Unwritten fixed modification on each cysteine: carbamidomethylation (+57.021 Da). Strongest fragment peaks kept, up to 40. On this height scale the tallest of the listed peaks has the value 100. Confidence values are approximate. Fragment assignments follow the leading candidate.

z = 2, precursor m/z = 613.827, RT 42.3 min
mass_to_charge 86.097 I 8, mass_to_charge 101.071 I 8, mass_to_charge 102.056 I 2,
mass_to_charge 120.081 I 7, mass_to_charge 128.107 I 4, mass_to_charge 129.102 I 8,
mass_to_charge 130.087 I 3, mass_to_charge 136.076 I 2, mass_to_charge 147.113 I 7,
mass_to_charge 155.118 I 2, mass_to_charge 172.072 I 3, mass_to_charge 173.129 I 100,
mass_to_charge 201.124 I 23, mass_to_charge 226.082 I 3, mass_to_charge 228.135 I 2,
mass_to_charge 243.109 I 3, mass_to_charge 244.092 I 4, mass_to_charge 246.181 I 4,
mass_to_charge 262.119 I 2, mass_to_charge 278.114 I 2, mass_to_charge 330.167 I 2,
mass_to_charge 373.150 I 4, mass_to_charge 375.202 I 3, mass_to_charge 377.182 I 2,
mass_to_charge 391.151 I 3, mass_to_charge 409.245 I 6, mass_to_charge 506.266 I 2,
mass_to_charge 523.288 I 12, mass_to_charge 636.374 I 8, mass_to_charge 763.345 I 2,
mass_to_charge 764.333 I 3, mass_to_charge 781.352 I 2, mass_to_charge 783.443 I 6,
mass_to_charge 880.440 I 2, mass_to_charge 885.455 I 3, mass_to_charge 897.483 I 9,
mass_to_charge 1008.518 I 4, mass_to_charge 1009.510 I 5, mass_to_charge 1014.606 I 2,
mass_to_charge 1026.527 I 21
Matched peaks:
86.10  immonium L/I
102.06  immonium E
120.08  immonium F
129.10  y1-H2O
130.09  y1-NH3
136.08  immonium Y
147.11  y1
173.13  a2
201.12  b2
226.08  internal-EN-H2O
228.14  internal-LN
244.09  internal-EN
246.18  y2
262.12  internal-NF
278.11  internal-NY
330.17  b3
375.20  internal-NFL
377.18  internal-NYV
409.25  y3
506.27  y4-NH3
523.29  y4
636.37  y5
783.44  y6
897.48  y7
1008.52  y8-H2O
1009.51  y8-NH3
1026.53  y8
Candidate peptides:
- TVENFLNYVK, probability 99%
Molecular formula: C57H87N13O17; Theoretical neutral mass: 1225.6343 Da; Share of listed intensity explained: 86%; Cleavages seen: 8 of 9; Observed mass: 1225.639 Da

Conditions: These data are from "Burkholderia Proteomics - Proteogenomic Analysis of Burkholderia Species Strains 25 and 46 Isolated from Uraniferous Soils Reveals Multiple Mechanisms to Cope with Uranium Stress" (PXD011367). The sample under study is from Burkholderia sp. H5.7(2011). The sample: strain: SRS-46; genome: SAMN08567954; material: cells; treatment: untreated (no uranium); dose: 0 µM uranium; time: 1 day; medium: 4 M medium with 0.04% yeast extract. The proteins were cleaved with trypsin. Instrument: Q Exactive.